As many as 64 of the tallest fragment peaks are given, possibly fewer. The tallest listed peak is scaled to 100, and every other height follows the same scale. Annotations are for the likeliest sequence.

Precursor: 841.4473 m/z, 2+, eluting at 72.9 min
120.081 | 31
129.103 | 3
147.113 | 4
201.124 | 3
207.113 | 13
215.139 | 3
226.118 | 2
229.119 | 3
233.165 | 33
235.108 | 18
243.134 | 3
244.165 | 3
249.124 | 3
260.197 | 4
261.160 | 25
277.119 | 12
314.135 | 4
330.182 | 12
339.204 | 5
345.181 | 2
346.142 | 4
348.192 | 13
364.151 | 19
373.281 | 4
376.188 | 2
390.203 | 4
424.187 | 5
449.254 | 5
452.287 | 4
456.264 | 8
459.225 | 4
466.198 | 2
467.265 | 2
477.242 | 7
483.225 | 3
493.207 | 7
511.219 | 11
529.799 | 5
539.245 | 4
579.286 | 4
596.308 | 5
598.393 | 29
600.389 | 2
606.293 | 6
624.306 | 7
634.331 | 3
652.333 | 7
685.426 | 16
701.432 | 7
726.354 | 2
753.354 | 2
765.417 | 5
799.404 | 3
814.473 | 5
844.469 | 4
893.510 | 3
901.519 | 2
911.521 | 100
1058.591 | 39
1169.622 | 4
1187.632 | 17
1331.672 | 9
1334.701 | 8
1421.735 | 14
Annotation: 120.081 = immonium F, 129.103 = y1-H2O+, 147.113 = y1+, 207.113 = internal FS-CO, 226.118 = internal PGA, 233.165 = a2+, 235.108 = internal FS, 249.124 = internal FE-CO, 260.197 = y2+, 261.160 = b2+, 277.119 = internal FE, 314.135 = internal PES, 330.182 = b3-H2O+, 339.204 = internal PGAL, 346.142 = internal SFE-H2O, 348.192 = b3+, 364.151 = internal SFE, 373.281 = y3+, 424.187 = internal FEF, 452.287 = internal PGALL, 456.264 = y9++, 511.219 = internal FSFE, 529.799 = y10++, 539.245 = internal PESPGA, 596.308 = a5+, 598.393 = y6+, 606.293 = b5-H2O+, 624.306 = b5+, 685.426 = y7+, 814.473 = y8+, 893.510 = y9-H2O+, 911.521 = y9+, 1058.591 = y10+, 1169.622 = y11-H2O+, 1187.632 = y11+, 1334.701 = y12+, 1421.735 = y13+
Matches:
* LFSFEFPESPGALLK | firm
PTMs: none | Formula: C82H120N16O22 | Error: +2.2 ppm | Share of listed intensity explained: 83% | Backbone bonds with an ion: 11 of 14 | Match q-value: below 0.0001 | Protein: L-threonine dehydratase (ilvA, A0A6L9JRY6) | Organism: Photorhabdus laumondii

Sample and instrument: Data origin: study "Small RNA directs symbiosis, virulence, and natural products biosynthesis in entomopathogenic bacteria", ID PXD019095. Sample origin: Photorhabdus laumondii. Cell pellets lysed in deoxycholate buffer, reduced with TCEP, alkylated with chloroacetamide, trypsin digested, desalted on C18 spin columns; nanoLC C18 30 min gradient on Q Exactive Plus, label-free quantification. Proteins were proteolysed with trypsin.